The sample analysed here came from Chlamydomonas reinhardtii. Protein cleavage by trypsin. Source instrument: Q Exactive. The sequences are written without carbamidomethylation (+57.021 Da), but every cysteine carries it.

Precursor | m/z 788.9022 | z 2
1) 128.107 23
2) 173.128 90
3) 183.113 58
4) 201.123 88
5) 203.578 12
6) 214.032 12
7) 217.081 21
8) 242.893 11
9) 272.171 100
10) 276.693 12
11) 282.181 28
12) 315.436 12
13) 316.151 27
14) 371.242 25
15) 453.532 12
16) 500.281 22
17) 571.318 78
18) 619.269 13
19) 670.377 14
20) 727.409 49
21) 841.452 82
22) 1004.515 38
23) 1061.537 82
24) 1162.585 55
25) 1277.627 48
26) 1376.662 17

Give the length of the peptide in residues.
Number of residues: 15.

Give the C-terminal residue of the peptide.
It is arginine (R).

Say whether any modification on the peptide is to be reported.
No, there is none to report.

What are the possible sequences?
VTVDTGYNGVAEVPR
Assignment confidence: 0.99

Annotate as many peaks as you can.
- a2, 173.128
- b2-H2O, 183.113
- b2, 201.123
- int(DT), 217.081
- y2, 272.171
- b3-H2O, 282.181
- int(TVD), 316.151
- y3, 371.242
- y4, 500.281
- y5, 571.318
- y6, 670.377
- y7, 727.409
- y8, 841.452
- y9, 1004.515
- y10, 1061.537
- y11, 1162.585
- y12, 1277.627
- y13, 1376.662

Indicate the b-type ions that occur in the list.
b2.